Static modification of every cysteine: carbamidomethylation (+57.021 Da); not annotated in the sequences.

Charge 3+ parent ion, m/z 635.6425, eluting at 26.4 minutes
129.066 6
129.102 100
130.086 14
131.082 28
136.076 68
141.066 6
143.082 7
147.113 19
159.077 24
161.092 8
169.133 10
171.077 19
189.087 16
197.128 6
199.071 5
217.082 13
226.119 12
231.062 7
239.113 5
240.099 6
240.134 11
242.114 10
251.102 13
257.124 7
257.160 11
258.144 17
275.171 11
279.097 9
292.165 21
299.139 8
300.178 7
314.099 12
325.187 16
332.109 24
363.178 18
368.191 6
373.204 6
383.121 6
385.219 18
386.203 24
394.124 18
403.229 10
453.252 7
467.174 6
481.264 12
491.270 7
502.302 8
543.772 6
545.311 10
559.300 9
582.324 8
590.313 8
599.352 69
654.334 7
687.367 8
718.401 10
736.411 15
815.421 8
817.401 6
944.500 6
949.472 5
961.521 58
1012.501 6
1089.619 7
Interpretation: ASTDDYYKPQHPVQQK
Assignment confidence: 0.99
Formula: C84H125N23O28 | Calculated mass: 1903.9064 Da | Backbone bonds with an ion: 9 of 15 | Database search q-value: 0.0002 | From protein: Asparaginase (TDE_0198, Q73R93) | Protein's organism: Treponema denticola | Observed mass: 1903.906 Da
What each peak is: 129.102 [y1-H2O+], 599.352 [y5+], 136.076 [Y immonium], 961.521 [y8+], 131.082 [a2+], 159.077 [b2+], 386.203 [y3-NH3+], 332.109 [internal TDD], 292.165 [internal YK], 147.113 [y1+], 171.077 [internal ST-H2O], 385.219 [y3-H2O+], 363.178 [internal PQH], 394.124 [internal DDY], 258.144 [y2-NH3+], 189.087 [internal ST], 325.187 [internal PVQ], 736.411 [y6+], 130.086 [y1-NH3+], 251.102 [internal DY-CO], 217.082 [internal TD], 226.119 [internal PQ], 314.099 [internal TDD-H2O], 481.264 [y8++], 275.171 [y2+], 257.160 [y2-H2O+], 403.229 [y3+], 545.311 [y9++], 242.114 [b3-H2O+], 169.133 [internal PV-CO], 559.300 [internal PQHPV], 279.097 [internal DY], 582.324 [y5-NH3+], 161.092 [internal ST-CO], 502.302 [y4+], 491.270 [internal KPQH], 1089.619 [y9+], 231.062 [internal DD], 300.178 [y5++], 257.124 [internal QQ], 944.500 [y8-NH3+], 141.066 [b2-H2O+], 197.128 [internal PV], 199.071 [internal TD-H2O]

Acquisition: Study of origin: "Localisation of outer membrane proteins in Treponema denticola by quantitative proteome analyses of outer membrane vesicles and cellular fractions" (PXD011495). The sample under study is from Treponema denticola ATCC 35405. Digestion was done with trypsin. Instrument used: Q Exactive.